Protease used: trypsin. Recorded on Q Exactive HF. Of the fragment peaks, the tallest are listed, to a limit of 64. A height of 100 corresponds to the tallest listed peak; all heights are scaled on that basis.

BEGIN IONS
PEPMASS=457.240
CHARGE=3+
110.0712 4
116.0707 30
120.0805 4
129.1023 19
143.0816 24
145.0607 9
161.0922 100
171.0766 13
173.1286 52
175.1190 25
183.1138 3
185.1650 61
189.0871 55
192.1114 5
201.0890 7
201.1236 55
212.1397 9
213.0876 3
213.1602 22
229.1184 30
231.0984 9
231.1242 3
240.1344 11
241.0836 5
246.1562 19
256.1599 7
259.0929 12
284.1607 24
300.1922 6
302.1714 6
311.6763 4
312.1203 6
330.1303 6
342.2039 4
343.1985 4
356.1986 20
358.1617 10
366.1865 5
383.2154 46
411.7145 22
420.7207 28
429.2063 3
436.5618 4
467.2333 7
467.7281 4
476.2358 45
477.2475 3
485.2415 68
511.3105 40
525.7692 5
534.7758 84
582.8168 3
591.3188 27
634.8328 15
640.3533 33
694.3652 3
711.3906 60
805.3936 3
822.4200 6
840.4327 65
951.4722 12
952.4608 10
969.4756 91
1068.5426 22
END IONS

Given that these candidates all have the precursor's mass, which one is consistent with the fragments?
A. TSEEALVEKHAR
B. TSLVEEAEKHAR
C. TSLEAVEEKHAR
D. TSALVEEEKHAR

B, TSLVEEAEKHAR. b and y ions matched to peaks: 10 for A, 19 for B, 13 for C and 10 for D.

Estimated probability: 99%
Fragment ions: Imm-H 110.07, a2 161.09, b2-H2O 171.08, SL-CO internal 173.13, y1 175.12, SL-H2O internal 183.11, LV-CO internal 185.17, b2 189.09, y3 2+ 192.11, EA internal 201.09, SL internal 201.12, LV internal 213.16, VE internal 229.12, EE-CO internal 231.10, EE-H2O internal 241.08, y2 246.16, y4 2+ 256.16, EE internal 259.09, b3-H2O 284.16, SLV internal 300.19, b3 302.17, y5-H2O 2+ 311.68, EEA-H2O internal 312.12, EEA internal 330.13, LVE internal 342.20, y6 2+ 356.20, VEE internal 358.16, y3-NH3 366.19, y3 383.22, y7-H2O 2+ 411.71, y7 2+ 420.72, y8-H2O 2+ 476.24, y8 2+ 485.24, y4 511.31, y9-H2O 2+ 525.77, y9 2+ 534.78, y10 2+ 591.32, y11 2+ 634.83, y5 640.35, y6-NH3 694.37, y6 711.39, y7-H2O 822.42, y7 840.43, y8-H2O 951.47, y8 969.48, y9 1068.54